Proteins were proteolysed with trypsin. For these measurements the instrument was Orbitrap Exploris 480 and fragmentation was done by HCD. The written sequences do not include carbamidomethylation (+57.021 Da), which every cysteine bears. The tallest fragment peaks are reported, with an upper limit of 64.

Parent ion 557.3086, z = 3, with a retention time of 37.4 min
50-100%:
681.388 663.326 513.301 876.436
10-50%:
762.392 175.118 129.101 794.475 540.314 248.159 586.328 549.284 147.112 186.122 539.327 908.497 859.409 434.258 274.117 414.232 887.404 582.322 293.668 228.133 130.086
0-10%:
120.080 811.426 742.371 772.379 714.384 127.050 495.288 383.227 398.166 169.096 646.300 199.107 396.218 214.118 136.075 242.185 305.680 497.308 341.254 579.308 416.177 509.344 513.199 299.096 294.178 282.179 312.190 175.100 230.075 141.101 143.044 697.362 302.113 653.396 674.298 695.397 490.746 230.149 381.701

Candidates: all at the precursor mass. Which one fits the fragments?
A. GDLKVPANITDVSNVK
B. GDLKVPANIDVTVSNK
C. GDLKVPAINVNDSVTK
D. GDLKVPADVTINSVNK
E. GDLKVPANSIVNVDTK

Answer: C
b and y ions that find a matching peak: 8 for A, 8 for B, 14 for C, 7 for D and 8 for E.

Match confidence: very strong, 99%
Fragment annotation:
y(1)-18: 129.101
y(1)-17: 130.086
int(PA-28): 141.101
y(1): 147.112
int(PA): 169.096
int(NV-28): 186.122
b(4)-17(2+): 199.107
int(NV): 214.118
int(IN): 228.133
int(ND): 230.075
y(2)-18: 230.149
int(LK): 242.185
y(2): 248.159
int(PAI): 282.179
b(6)(2+): 305.680
int(LKV): 341.254
y(7)(2+): 381.701
b(4)-18: 396.218
b(4): 414.232
int(VNDS): 416.177
y(4): 434.258
b(5)-18: 495.288
b(5): 513.301
y(5): 549.284
y(11)(2+): 579.308
y(6)-17: 646.300
a(7): 653.396
y(6): 663.326
b(7): 681.388
y(7): 762.392
b(8): 794.475
y(8)-17: 859.409
y(8): 876.436